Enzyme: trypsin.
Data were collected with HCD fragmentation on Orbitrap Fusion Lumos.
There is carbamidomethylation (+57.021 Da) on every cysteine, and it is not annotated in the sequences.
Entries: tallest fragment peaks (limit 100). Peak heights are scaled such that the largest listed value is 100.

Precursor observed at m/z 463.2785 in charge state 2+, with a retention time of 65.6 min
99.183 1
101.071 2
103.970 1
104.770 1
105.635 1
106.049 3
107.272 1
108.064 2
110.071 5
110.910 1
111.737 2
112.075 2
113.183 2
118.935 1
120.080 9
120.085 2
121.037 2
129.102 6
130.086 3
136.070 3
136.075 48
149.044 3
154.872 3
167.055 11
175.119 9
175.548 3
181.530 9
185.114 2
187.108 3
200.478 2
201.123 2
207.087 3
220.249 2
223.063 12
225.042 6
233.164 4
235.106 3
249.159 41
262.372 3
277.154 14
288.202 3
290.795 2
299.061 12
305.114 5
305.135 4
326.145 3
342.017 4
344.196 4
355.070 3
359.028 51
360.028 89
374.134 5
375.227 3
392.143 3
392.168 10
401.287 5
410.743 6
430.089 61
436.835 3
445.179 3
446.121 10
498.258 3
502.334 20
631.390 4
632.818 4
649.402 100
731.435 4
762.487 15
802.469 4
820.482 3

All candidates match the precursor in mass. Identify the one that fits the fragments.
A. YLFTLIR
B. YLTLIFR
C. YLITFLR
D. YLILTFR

YLFTLIR, candidate A.

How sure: very high
Fragment assignments:
m/z 649.402: y5
m/z 136.075: Imm-Y
m/z 249.159: a2
m/z 502.334: y4
m/z 762.487: y6
m/z 277.154: b2
m/z 175.119: y1
m/z 120.080: Imm-F
m/z 401.287: y3
m/z 631.390: y5-H2O
m/z 288.202: y2